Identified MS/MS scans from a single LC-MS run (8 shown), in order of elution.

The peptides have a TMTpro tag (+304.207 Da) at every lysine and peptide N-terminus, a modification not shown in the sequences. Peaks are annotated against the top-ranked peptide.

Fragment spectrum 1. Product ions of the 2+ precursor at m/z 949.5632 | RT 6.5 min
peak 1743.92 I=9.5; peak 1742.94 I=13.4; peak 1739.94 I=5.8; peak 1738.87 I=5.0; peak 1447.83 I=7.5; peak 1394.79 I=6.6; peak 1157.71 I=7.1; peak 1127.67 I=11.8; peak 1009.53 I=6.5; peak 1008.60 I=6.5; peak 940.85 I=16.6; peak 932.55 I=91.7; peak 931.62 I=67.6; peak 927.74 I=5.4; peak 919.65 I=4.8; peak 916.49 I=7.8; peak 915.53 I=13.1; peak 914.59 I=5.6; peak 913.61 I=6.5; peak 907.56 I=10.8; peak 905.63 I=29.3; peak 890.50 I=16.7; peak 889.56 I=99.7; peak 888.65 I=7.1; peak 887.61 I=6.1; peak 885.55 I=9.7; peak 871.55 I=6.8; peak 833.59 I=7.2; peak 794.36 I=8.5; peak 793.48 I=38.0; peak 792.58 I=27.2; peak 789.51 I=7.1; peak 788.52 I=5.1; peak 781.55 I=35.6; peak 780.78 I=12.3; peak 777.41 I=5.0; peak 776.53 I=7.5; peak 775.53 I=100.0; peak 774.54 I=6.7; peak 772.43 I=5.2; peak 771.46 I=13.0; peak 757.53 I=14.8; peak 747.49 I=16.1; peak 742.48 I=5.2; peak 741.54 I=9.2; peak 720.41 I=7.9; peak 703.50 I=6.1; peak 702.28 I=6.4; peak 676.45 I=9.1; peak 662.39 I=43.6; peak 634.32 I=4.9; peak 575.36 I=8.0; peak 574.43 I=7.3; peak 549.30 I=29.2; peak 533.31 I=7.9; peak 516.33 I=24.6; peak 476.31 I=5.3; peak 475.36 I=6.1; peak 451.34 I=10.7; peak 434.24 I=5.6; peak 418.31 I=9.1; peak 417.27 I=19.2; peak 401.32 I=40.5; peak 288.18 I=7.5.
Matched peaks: y1 +K = 451.34, y4 +HSL = 788.52, y7 +PNQ = 1127.67, y10 +GPL = 1394.79, b5 = 771.46, b11 = 1447.83, y1-17 = 434.24, y3-17 = 634.32, a3 = 533.31, parent-18^2 = 940.85, b5 iso1 = 772.43
What it could be:
* AQGPLPNQHSLK (confidence 90%)

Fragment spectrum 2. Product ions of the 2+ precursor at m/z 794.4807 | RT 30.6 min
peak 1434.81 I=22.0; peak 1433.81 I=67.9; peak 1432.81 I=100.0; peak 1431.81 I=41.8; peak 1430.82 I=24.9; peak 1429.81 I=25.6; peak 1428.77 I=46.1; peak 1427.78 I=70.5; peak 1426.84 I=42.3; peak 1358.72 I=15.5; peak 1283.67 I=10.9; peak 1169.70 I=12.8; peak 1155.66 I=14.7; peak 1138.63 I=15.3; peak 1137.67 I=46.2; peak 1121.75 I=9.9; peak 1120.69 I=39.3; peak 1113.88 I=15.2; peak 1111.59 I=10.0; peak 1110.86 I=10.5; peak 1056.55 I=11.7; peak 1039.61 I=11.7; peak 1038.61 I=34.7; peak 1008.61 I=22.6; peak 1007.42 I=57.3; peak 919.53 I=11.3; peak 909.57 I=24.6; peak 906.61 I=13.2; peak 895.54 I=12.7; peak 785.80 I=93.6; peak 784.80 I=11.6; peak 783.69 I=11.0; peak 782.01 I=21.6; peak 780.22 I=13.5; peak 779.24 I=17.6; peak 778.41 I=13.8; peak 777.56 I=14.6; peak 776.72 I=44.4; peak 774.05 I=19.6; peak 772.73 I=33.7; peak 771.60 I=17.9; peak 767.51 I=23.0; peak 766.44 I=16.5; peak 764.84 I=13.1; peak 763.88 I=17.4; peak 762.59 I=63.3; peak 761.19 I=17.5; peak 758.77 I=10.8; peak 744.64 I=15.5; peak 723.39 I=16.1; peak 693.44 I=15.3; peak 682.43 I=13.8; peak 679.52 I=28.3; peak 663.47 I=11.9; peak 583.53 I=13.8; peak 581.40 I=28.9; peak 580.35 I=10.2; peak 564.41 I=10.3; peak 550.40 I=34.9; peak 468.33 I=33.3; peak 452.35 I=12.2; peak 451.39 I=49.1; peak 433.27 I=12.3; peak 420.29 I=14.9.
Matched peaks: y1 +K = 451.39, y2 +V = 550.40, y3 +E = 679.52, y5 +NL = 906.61, y7 +IT = 1120.69, b1 +Y = 468.33, b2 +I = 581.40, b3 +T = 682.43, b5 +NL = 909.57, b6 +E = 1038.61, b7 +V = 1137.67, y1-18 = 433.27, parent-18^2 = 785.80, y1 iso1 = 452.35, b6 iso1 = 1039.61, y7 iso1 = 1121.75, b7 iso1 = 1138.63
What it could be:
* YITNLEVK (confidence 95%)

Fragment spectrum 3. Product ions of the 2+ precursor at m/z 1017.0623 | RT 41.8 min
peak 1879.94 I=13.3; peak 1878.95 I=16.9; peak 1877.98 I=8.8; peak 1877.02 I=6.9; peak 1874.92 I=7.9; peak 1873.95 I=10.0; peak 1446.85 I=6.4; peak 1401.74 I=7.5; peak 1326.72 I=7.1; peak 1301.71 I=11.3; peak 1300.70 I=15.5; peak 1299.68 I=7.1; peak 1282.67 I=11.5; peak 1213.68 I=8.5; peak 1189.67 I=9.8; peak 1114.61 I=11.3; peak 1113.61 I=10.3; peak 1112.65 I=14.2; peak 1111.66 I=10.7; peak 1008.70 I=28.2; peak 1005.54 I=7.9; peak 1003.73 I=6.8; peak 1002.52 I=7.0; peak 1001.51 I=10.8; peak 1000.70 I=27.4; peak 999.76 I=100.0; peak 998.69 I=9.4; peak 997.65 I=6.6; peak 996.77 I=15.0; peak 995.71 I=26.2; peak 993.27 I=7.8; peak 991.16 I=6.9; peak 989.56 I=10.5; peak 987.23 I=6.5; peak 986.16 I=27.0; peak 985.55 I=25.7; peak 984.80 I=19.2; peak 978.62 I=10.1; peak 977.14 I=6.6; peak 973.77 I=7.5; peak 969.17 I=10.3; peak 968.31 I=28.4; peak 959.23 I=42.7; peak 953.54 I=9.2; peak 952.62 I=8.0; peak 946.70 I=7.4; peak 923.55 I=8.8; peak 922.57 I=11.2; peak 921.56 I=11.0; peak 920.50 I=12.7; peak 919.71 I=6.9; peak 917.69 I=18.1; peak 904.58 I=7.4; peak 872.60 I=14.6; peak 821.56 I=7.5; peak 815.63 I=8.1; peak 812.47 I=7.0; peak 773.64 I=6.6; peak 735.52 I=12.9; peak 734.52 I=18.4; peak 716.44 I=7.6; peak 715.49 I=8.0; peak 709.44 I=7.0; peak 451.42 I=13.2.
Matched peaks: y1 +K = 451.42, y4 +PSV = 734.52, y5 +S = 821.56, y6 +T = 922.57, b4 = 812.47, b5 +W = 998.69, b6 +I = 1111.66, b8 +TS = 1299.68, y6-18 = 904.58, b8-17 = 1282.67
What it could be:
* SEYQWITSPSVK (confidence 90%)

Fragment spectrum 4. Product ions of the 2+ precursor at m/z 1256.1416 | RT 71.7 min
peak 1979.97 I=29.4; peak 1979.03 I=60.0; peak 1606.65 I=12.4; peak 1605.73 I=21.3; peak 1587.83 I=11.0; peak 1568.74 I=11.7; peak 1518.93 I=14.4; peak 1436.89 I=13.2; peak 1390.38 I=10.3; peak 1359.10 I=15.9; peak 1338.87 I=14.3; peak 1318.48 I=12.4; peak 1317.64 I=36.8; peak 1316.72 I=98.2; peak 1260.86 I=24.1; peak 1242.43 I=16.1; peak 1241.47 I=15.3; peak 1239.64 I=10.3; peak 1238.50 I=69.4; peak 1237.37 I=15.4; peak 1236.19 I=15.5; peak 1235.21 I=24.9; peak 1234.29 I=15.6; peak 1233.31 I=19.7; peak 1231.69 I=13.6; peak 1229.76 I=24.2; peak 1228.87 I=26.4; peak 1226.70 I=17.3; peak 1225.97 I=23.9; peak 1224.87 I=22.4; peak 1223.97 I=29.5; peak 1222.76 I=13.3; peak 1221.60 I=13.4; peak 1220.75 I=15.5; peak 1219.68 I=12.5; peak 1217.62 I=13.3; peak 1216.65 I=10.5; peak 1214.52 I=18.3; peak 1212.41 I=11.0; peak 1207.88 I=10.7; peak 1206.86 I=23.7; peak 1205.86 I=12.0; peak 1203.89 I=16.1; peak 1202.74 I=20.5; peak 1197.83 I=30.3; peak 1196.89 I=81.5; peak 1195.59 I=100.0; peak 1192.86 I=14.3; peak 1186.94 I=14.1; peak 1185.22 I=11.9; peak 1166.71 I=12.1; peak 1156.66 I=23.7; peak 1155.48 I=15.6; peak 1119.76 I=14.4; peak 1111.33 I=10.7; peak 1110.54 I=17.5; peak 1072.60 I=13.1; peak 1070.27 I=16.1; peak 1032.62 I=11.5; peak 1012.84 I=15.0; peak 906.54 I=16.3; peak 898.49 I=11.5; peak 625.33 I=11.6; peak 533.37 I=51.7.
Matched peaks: y3 +SSK = 625.33, y6 +SSV = 898.49, y8 +SS = 1072.60, y9 +F = 1219.68, y10 +P = 1316.72, y12 +SD = 1518.93, y13 +S = 1605.73, y16 +PFE = 1979.03, b2 +LD = 533.37, b5 +PFE = 906.54, b8 +SSD = 1195.59, y13-18 = 1587.83, y10 iso1 = 1317.64, y13 iso1 = 1606.65, y16 iso1 = 1979.97
What it could be:
* LDPFESSDPFSSSSVSSK (confidence 90%)

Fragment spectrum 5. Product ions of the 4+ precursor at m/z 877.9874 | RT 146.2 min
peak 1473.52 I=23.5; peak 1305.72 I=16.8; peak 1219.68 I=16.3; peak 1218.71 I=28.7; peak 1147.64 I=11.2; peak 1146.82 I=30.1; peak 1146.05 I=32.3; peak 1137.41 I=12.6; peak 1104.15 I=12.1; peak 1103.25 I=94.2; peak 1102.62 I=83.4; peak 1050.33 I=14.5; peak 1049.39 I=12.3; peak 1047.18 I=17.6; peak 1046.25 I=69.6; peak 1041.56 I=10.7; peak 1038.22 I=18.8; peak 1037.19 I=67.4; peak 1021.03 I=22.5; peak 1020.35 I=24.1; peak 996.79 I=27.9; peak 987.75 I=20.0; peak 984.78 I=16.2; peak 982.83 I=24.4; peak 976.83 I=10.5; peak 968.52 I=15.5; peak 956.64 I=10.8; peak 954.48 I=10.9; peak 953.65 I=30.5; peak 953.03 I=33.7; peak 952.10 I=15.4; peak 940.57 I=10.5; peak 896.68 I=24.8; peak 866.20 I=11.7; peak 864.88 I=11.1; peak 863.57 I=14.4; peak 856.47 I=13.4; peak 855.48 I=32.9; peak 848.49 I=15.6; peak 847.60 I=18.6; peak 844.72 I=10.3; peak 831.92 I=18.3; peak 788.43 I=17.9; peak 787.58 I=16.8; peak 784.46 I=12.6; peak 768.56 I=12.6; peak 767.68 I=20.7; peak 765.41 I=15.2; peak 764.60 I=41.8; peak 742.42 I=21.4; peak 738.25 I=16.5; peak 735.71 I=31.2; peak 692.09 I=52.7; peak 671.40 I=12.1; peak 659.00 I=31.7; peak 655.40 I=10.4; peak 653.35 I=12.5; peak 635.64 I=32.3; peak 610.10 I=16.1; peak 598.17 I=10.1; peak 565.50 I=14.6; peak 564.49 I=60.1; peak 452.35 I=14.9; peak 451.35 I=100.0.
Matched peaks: y1 +K = 451.35, y2 +I = 564.49, y3 +A = 635.64, y4 +E = 764.60, y8 = 1218.71, y8^2 = 610.10, y9 +S = 1305.72, b11^2 = 767.68, b12^2 +E = 831.92, b13^2 +E = 896.68, b14^2 +I = 953.03, b15^2 +S = 996.79, b16^2 +V = 1046.25, b17^2 +L = 1102.62, b18^2 +S = 1146.05, b24^2 = 1473.52, b15-18^2 = 987.75, b16-18^2 = 1037.19, b18-18^2 = 1137.41, y1 iso1 = 452.35, y2 iso1 = 565.50, y4 iso1 = 765.41, y8 iso1 = 1219.68
What it could be:
* ISLHPIEDNPIEEISVLSPEDLEAIK (confidence 90%)

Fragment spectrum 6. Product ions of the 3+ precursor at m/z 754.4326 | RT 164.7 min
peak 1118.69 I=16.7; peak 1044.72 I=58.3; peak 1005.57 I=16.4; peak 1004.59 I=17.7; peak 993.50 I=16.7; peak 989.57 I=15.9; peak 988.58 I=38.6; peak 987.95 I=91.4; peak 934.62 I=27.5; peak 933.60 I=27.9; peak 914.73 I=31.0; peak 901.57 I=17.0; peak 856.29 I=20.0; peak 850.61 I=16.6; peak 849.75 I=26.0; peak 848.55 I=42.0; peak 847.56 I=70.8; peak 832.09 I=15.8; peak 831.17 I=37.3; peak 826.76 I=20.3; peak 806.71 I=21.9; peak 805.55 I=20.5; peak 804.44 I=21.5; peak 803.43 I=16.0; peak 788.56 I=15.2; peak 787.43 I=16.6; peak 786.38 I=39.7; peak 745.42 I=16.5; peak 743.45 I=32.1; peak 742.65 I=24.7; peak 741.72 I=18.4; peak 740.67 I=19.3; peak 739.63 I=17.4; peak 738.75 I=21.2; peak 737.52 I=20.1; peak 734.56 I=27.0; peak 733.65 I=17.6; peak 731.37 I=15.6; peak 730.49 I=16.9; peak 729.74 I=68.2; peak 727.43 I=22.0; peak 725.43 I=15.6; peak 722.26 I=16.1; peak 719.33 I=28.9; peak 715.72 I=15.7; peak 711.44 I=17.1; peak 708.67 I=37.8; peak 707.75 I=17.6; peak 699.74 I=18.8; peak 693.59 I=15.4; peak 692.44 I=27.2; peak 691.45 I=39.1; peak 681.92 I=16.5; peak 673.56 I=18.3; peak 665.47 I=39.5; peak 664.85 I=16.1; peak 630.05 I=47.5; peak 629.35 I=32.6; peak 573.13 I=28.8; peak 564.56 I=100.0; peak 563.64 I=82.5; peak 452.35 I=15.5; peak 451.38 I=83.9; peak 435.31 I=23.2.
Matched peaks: y3 +FLR = 435.31, y5 +QQ = 691.45, y6 +L = 804.44, y7 +E = 933.60, y8 +A = 1004.59, b5 = 734.56, b6 +L = 847.56, b9^2 +PTV = 573.13, b10^2 +I = 629.35, b12^2 +AE = 729.74, b13^2 +L = 786.38, b16^2 +QQF = 987.95, b6 iso1 = 848.55
What it could be:
* GAEATLPTVIAELQQFLR (confidence 99%)

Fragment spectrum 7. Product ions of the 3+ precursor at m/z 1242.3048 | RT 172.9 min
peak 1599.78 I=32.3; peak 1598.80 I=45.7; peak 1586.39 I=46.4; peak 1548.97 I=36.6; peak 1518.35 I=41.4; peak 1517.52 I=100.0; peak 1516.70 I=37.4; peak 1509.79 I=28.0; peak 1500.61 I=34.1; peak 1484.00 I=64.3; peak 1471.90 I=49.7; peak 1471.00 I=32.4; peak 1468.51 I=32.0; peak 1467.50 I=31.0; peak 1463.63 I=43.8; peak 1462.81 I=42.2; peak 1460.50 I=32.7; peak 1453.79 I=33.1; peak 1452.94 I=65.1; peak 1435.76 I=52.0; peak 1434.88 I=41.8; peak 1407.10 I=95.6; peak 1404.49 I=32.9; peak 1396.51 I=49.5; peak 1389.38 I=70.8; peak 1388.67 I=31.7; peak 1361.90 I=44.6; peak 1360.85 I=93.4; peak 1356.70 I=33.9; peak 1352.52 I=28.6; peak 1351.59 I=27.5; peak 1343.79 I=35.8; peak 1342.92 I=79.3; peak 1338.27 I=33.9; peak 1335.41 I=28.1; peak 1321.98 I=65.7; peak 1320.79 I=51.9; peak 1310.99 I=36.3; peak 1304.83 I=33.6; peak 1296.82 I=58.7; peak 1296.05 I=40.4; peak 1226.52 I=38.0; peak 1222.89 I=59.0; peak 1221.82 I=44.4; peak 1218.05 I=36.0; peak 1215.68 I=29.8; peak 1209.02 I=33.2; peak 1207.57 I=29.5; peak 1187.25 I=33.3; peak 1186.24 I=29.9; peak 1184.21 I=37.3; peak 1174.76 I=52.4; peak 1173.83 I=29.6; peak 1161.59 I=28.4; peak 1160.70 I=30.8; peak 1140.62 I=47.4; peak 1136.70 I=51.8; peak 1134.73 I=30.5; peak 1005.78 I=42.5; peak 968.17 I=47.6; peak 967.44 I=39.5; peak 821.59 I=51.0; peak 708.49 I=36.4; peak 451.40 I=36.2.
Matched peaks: y1 +K = 451.40, y3 +EQ = 708.49, y4 +L = 821.59, y6 +AI = 1005.78, y7 +E = 1134.73, b8 = 1221.82, b9 +V = 1320.79, b10 +D = 1435.76, b11 +Y = 1598.80, b20^2 = 1296.05, b21^2 +E = 1360.85, b22^2 +A = 1396.51, b23^2 +I = 1452.94, b21-18^2 = 1351.59, b11 iso1 = 1599.78
What it could be:
* ALLEMTEEVDYDVDSYATQLEAILEQK (confidence 90%)

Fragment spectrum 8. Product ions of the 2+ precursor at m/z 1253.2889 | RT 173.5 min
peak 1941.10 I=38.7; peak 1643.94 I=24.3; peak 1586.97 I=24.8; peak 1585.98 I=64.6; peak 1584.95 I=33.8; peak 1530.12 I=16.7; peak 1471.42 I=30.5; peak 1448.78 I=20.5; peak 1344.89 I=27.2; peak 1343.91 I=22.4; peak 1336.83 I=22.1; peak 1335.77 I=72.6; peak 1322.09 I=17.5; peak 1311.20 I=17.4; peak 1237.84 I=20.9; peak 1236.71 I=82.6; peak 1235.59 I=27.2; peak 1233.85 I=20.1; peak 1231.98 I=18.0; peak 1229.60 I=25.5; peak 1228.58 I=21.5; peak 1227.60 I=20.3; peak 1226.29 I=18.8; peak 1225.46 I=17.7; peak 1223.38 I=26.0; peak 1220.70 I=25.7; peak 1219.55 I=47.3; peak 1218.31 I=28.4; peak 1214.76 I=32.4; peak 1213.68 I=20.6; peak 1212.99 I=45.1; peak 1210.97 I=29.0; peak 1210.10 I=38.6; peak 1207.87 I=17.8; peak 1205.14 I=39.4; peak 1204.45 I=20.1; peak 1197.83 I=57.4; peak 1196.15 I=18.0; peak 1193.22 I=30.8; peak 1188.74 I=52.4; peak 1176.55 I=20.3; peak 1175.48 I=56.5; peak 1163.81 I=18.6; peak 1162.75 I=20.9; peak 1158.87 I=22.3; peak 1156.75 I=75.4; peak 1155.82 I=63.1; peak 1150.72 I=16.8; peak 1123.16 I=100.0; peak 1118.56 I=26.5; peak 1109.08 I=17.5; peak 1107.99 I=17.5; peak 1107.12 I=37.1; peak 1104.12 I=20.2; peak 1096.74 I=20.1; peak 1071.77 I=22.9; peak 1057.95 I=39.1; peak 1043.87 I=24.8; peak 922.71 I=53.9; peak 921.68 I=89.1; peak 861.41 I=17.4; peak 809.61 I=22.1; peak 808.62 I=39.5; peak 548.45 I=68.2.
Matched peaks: y7 = 1162.75, y11 = 1584.95, b5 = 808.62, b6 +I = 921.68, b10 = 1343.91, b11 +W = 1530.12, y2 or b3 = 548.45, b5 iso1 = 809.61, b6 iso1 = 922.71, y7 iso1 = 1163.81
What it could be:
* TAAFLIPLLVWITTLPK (confidence 90%)

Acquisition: The origin of the sample is Homo sapiens. Digestion was done with trypsin. Recorded with CID fragmentation (instrument: Orbitrap Fusion Lumos). Low-resolution MS/MS; allow 0.5 m/z on fragment masses.